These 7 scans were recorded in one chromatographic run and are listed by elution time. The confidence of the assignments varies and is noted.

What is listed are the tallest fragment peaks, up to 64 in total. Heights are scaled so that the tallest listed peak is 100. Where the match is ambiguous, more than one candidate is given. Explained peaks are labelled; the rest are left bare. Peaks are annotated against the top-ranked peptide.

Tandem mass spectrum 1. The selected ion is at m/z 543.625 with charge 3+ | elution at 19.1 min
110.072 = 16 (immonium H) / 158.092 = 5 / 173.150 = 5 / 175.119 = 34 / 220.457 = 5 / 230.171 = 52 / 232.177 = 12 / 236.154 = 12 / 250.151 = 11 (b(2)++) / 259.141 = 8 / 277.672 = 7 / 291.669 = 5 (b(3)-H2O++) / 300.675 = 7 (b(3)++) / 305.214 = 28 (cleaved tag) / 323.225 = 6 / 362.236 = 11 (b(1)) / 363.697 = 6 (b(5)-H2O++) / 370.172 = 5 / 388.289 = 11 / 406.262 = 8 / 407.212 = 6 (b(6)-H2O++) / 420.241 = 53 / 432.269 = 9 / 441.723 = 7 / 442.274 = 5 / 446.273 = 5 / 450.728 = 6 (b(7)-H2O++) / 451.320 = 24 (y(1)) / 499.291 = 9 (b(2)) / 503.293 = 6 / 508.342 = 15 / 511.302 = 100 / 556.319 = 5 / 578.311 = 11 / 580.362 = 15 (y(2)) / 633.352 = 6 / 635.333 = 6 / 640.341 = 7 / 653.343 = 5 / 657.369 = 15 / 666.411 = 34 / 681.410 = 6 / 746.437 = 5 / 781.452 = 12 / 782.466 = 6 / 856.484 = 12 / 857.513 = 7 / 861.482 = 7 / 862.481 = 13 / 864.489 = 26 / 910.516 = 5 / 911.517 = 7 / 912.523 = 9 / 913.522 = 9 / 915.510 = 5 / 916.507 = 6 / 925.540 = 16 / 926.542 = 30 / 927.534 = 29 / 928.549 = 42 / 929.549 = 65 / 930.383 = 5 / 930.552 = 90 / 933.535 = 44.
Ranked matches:
1. (tmtpro)-GHTSGSSMEK(tmtpro), 40%

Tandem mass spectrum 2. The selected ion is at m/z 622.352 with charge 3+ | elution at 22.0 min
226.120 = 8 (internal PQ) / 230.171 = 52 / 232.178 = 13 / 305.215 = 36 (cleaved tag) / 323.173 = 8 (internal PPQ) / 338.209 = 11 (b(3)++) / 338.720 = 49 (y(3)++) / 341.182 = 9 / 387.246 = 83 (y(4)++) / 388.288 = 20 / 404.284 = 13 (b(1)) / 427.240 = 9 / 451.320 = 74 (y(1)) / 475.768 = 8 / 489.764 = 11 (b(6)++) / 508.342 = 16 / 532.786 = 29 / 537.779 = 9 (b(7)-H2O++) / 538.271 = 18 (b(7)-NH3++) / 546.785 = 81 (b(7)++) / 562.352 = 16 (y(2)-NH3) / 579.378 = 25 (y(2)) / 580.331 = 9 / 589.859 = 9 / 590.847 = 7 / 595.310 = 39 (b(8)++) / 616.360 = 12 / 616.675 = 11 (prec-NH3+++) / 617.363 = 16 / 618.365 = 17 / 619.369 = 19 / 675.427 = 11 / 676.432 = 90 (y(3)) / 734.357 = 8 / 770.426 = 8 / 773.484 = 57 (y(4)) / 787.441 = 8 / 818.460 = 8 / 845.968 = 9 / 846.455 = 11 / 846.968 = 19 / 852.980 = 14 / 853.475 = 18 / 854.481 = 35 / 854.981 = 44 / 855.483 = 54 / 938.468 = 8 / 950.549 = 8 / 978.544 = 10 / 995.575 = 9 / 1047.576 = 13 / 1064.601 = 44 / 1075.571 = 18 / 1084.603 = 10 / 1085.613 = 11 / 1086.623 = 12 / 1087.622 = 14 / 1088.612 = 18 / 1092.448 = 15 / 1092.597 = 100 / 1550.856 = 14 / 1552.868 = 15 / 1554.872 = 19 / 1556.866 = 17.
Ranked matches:
1. (tmtpro)-VRDESSNPPQK(tmtpro), 90%

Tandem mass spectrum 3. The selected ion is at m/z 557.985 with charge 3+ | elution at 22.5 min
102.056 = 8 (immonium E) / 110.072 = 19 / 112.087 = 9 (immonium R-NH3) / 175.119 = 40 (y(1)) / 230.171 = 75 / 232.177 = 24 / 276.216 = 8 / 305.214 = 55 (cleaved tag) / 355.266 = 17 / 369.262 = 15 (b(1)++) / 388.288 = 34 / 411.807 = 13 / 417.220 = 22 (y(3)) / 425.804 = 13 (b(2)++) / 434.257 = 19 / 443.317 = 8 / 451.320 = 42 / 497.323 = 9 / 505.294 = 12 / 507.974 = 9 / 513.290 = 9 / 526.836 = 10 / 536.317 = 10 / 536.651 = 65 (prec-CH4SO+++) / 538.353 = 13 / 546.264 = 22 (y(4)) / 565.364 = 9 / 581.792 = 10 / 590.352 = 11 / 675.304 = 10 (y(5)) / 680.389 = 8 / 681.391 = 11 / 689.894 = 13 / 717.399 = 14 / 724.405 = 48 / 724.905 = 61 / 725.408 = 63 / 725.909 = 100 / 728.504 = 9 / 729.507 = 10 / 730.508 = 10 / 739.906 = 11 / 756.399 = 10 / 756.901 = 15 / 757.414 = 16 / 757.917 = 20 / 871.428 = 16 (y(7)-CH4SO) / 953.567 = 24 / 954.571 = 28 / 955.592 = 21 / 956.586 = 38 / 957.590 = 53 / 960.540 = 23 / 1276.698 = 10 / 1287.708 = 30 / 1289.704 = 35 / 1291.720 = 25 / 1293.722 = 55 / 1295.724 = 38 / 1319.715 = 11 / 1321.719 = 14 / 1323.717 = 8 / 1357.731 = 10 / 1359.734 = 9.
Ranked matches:
1. (tmtpro)-K(tmtpro)LM(ox)EENQR, 90%

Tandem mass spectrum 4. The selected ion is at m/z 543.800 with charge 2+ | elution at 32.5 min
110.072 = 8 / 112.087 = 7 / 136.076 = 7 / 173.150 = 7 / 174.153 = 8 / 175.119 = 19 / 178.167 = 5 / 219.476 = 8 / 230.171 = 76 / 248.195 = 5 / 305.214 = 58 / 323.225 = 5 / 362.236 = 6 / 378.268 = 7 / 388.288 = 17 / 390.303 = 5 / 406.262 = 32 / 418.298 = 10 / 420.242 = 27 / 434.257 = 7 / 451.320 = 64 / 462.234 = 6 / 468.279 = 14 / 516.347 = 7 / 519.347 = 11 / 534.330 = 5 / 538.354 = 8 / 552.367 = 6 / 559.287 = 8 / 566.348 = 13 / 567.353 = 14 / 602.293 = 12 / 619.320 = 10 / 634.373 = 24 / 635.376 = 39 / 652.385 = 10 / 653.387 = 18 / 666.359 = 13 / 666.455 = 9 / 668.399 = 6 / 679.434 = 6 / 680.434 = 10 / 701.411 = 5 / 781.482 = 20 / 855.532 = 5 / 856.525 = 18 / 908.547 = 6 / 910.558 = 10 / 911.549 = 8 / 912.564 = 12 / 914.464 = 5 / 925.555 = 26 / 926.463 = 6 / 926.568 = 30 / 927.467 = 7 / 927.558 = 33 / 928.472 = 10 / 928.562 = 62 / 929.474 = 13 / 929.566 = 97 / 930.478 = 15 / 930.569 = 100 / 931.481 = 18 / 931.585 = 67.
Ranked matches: unknown

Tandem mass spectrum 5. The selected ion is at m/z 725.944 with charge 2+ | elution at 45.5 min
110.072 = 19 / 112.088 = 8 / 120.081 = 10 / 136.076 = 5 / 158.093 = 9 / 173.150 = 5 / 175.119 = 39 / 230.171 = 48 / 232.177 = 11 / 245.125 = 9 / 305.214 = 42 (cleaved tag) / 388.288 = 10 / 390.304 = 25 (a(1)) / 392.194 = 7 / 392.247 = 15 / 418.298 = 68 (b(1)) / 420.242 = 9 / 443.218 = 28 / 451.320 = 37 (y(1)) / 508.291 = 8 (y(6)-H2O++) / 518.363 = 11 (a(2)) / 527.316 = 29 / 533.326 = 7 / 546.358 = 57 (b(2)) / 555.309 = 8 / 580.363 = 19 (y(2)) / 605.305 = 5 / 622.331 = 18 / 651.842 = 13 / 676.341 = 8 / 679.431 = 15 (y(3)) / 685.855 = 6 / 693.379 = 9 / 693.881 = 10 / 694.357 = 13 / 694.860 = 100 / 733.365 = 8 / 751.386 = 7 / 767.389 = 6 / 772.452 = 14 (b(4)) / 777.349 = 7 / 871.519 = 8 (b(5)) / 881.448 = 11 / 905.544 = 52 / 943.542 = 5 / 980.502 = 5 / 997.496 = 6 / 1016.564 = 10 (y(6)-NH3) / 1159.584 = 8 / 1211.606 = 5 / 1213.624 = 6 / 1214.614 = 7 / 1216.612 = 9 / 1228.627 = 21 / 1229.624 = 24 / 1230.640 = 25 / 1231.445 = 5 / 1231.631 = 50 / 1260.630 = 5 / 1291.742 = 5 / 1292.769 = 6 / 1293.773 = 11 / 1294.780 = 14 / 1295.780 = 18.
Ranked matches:
1. (tmtpro)-LQPEVEK(tmtpro), 75%

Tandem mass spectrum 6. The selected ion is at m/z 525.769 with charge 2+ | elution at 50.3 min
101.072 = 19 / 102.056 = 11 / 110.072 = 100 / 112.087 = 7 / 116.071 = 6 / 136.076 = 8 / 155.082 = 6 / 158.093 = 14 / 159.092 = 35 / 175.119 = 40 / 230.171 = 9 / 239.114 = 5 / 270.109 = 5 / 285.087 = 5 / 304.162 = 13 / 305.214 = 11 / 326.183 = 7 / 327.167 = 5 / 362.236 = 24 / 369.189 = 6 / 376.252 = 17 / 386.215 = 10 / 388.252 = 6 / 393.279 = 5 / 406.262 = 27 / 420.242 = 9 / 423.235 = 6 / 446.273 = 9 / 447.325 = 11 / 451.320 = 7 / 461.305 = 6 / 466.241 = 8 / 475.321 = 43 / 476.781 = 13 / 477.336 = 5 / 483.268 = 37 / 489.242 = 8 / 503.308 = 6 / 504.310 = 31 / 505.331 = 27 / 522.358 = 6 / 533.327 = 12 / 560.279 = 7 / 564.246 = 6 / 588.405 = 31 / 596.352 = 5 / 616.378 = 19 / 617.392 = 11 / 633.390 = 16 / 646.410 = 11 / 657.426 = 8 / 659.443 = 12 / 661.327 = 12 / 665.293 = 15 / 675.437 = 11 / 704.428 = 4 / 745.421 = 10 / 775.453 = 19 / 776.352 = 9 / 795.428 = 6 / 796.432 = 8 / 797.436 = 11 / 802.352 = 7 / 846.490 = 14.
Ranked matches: unassigned
Seems to contain ions of: (tmtpro)-GLLSVHTMEER [z=3] - 175.12 (y(1)) | 304.16 (y(2)) | 475.32 (b(2)) | 564.25 (y(4)) | 588.41 (b(3)) | 665.29 (y(5)) | 675.44 (b(4)) | 802.35 (y(6))

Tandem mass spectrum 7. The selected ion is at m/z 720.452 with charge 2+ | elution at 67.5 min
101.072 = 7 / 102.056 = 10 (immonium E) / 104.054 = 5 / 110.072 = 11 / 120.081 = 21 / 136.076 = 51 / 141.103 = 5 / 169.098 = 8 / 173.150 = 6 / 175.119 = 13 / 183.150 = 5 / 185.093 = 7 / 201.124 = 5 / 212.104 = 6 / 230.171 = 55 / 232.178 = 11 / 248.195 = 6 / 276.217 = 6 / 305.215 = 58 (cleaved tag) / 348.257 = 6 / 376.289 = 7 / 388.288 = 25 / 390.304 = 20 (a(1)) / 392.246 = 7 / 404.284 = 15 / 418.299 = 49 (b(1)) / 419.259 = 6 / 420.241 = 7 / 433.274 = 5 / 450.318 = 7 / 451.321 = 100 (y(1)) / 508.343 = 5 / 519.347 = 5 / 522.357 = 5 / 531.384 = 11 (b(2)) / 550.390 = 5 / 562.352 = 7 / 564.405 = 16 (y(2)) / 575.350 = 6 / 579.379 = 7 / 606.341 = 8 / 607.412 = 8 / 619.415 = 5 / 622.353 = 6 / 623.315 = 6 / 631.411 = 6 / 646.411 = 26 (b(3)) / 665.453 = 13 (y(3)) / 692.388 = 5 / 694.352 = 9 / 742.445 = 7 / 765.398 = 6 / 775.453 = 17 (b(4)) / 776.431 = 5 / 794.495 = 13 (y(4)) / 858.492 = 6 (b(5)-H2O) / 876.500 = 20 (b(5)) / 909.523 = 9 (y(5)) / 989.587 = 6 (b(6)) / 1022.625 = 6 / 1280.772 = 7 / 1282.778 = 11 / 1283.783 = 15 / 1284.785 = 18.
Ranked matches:
1. (tmtpro)-LLDETIK(tmtpro), 90%

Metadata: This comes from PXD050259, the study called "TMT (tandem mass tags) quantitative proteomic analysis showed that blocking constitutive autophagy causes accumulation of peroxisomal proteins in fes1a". The sample originates from Arabidopsis thaliana. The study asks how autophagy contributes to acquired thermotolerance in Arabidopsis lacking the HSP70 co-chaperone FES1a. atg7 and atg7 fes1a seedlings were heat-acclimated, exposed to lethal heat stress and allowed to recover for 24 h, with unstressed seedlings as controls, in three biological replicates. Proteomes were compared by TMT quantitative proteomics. Sample conditions: material: seedlings; medium: MS solid medium. Digestion was done with trypsin. Fragmentation by HCD; spectra measured on Q Exactive HF.